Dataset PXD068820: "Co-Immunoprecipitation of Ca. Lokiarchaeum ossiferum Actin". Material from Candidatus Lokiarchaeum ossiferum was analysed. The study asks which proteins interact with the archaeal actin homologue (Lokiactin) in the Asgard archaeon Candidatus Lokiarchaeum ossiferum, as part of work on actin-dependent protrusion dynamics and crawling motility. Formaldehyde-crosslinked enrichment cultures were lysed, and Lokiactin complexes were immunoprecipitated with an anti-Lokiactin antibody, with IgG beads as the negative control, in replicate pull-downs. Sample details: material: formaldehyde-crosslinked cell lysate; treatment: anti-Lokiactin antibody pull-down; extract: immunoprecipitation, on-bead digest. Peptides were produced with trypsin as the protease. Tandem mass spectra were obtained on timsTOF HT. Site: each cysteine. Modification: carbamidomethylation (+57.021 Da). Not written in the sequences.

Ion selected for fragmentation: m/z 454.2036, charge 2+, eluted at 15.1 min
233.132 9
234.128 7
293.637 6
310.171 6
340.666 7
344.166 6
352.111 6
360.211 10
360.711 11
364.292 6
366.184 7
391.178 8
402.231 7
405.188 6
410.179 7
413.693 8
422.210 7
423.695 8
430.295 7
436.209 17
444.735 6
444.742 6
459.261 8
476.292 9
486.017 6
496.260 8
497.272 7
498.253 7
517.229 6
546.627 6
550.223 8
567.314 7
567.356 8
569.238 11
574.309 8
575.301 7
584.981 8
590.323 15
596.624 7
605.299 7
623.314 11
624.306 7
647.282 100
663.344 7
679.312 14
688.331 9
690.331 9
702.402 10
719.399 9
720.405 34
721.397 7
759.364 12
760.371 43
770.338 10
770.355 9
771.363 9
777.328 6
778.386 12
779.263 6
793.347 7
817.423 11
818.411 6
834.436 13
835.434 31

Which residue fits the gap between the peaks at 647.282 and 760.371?
Gap: 113.089 | Match: leucine or isoleucine (L/I) | Residue mass: 113.084

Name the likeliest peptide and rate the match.
M(ox)LPECNK (probable, 90%)

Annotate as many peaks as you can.
y4 550.223
y5 647.282
y6 760.371
a2 233.132

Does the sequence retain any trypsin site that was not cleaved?
Missed cleavages: none.

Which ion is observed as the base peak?
What appears at m/z 647.282 is y5, namely the last 5 residues (PECNK), charge 1+.

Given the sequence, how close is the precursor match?
The mass error is -1.4 ppm, as the calculated m/z is 454.2042.